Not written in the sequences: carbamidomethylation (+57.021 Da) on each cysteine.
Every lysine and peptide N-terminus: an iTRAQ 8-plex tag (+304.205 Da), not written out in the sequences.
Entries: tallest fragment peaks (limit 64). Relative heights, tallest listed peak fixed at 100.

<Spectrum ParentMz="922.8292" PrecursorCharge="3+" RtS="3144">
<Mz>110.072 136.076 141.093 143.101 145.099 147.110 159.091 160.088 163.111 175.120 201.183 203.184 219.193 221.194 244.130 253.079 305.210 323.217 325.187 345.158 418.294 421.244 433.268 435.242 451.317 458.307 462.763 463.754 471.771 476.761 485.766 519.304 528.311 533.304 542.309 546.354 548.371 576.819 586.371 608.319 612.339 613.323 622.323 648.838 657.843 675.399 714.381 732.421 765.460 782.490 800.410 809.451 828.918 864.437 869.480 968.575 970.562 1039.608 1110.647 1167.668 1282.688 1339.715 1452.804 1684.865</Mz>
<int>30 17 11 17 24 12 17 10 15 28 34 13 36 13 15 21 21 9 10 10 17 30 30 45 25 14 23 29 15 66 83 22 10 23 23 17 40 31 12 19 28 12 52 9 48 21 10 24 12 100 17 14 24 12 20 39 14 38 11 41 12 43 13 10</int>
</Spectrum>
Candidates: {"QIEGHTICALGDGAAWPVQGLIR": "99%"}
Modified residues: only the fixed ones
Elemental formula: C115[13C]7H196N35[15N]O35S
Calculated monoisotopic mass: 2765.4590 Da
Precursor error: +2.5 ppm
Intensity explained: 62%
Backbone bonds with an ion: 19 of 22
Fragment assignments:
m/z 175.120: y1
m/z 458.307: y4
m/z 586.371: y5
m/z 782.490: y7
m/z 968.575: y8
m/z 1039.608: y9
m/z 1110.647: y10
m/z 1167.668: y11
m/z 1282.688: y12
m/z 1339.715: y13
m/z 1452.804: y14
m/z 433.268: b1
m/z 546.354: b2
m/z 675.399: b3
m/z 732.421: b4
m/z 869.480: b5
m/z 435.242: b5(2+)
m/z 485.766: b6(2+)
m/z 542.309: b7(2+)
m/z 622.323: b8(2+)
m/z 657.843: b9(2+)
m/z 714.381: b10(2+)
m/z 800.410: b12(2+)
m/z 828.918: b13(2+)
m/z 864.437: b14(2+)
m/z 765.460: y7-NH3
m/z 476.761: b6-H2O(2+)
m/z 533.304: b7-H2O(2+)
m/z 613.323: b8-H2O(2+)
m/z 648.838: b9-H2O(2+)
m/z 325.187: internal-PVQ
m/z 345.158: internal-ICA
m/z 110.072: H immonium
m/z 159.091: W immonium

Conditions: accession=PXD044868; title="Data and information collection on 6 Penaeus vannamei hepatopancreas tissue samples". Species: Penaeus vannamei. Sample details: material: hepatopancreas; treatment: white spot syndrome virus infection; time: 12 h post infection. The peptides result from digestion with trypsin. These spectra were measured on Q Exactive HF.